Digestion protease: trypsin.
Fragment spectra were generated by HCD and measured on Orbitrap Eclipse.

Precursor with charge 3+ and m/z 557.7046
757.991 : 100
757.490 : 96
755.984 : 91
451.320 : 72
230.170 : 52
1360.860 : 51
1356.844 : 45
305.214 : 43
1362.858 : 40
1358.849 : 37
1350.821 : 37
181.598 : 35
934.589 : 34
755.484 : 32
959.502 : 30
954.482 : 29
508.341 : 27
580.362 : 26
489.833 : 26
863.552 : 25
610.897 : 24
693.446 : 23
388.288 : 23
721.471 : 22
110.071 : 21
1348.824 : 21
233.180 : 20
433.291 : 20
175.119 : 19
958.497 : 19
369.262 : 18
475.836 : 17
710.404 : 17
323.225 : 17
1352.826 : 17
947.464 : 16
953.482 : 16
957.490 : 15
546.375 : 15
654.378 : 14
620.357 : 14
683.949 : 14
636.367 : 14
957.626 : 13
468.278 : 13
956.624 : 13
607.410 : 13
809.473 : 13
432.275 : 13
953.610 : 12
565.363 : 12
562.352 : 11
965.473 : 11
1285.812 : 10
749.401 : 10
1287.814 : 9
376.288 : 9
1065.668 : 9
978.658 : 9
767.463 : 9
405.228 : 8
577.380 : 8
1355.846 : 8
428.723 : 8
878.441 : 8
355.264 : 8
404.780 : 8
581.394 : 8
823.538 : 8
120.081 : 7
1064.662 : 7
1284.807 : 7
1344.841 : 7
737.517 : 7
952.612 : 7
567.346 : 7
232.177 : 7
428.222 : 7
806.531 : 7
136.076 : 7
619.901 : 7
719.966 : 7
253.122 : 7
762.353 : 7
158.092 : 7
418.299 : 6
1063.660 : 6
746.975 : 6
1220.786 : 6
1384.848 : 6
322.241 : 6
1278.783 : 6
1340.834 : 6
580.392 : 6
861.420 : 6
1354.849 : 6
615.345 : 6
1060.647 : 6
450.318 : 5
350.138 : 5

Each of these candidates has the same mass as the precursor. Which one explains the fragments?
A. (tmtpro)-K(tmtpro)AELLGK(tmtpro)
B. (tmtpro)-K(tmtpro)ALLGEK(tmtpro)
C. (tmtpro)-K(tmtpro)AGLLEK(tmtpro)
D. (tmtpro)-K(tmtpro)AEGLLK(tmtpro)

It's C: (tmtpro)-K(tmtpro)AGLLEK(tmtpro). The counts of b and y ions that match are 10 for A, 11 for B, 16 for C and 9 for D.

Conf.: secure
Peak identities: 451.320: y1 | 580.362: y2 | 693.446: y3 | 806.531: y4 | 863.552: y5 | 432.275: y5 2+ | 934.589: y6 | 737.517: b1 | 369.262: b1 2+ | 404.780: b2 2+ | 433.291: b3 2+ | 978.658: b4 | 489.833: b4 2+ | 546.375: b5 2+ | 1220.786: b6 | 610.897: b6 2+ | 562.352: y2-H2O | 305.214: intact tag